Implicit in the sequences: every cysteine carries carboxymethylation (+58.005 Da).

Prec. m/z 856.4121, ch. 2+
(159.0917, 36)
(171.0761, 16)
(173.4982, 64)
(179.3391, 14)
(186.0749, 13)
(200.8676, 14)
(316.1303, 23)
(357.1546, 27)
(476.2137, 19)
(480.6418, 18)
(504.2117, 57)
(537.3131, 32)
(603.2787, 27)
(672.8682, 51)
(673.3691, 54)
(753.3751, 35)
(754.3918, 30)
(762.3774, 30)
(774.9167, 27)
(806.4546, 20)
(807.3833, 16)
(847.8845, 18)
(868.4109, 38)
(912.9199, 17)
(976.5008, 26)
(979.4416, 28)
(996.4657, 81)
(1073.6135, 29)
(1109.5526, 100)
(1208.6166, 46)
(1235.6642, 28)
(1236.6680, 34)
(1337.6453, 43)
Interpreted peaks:
537.31: y4
753.38: y6
868.41: y7
996.47: y8
1109.55: y9
1208.62: y10
1337.65: y11
762.38: y12²⁺
504.21: b4
603.28: b5
979.44: y8-NH3
171.08: b2-H2O
357.15: b3-H2O
476.21: a4
316.13: int(WE)
159.09: imm W
Interpretation: STWEVIQDSEDFKK - very high, 99%
Elemental formula: C76H114N18O27; Precursor error: -0.3 ppm; Cleavages seen: 8 of 13; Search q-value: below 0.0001; Neutral mass: 1710.810 Da

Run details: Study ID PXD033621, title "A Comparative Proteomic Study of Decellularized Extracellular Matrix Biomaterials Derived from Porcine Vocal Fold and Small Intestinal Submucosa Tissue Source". organism=Sus scrofa. Experimental condition: material: vocal fold; treatment: decellularized. Protease for the digest: trypsin. Instrument | Orbitrap Fusion.